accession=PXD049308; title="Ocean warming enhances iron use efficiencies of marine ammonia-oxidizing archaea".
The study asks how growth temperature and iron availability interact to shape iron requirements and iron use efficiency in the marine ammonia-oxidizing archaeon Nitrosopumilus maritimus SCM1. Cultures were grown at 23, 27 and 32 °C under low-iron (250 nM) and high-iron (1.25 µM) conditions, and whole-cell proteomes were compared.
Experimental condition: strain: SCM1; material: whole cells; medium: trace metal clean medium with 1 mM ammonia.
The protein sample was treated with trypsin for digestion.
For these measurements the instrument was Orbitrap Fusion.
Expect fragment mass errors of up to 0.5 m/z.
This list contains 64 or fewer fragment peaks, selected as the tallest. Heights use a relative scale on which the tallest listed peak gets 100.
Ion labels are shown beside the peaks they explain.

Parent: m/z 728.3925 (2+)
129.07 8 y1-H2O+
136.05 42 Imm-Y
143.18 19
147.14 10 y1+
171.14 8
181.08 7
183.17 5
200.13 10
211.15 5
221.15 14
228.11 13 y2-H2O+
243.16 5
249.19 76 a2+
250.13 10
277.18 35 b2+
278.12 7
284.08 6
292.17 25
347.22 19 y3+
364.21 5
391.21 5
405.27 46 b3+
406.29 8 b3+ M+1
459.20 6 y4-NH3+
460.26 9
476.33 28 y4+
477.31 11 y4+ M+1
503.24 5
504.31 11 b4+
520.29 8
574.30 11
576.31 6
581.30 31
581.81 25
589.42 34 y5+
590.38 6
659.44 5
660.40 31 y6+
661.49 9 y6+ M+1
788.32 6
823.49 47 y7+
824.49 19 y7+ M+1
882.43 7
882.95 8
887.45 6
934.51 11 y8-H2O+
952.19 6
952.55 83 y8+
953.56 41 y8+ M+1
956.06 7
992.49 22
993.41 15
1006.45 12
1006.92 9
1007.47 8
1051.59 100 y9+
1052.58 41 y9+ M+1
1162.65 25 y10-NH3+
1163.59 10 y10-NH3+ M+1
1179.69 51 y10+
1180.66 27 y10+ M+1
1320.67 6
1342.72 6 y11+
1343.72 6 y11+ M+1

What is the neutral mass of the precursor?
It is 1454.770 Da, since (m/z − 1.00728) × 2 gives that value.

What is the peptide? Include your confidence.
IYQVEYAIETVK 99%

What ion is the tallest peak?
m/z 1051.59 corresponds to y9+, i.e. the last 9 residues (VEYAIETVK), charge 1+.

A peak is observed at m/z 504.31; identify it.
The ion at m/z 504.31 is b4+, corresponding to the first 4 residues (IYQV), charge 1+.

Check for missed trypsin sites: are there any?
It has none.

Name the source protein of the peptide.
Proteasome endopeptidase complex (Nmar_1314, A9A2H1), residues 20 to 31.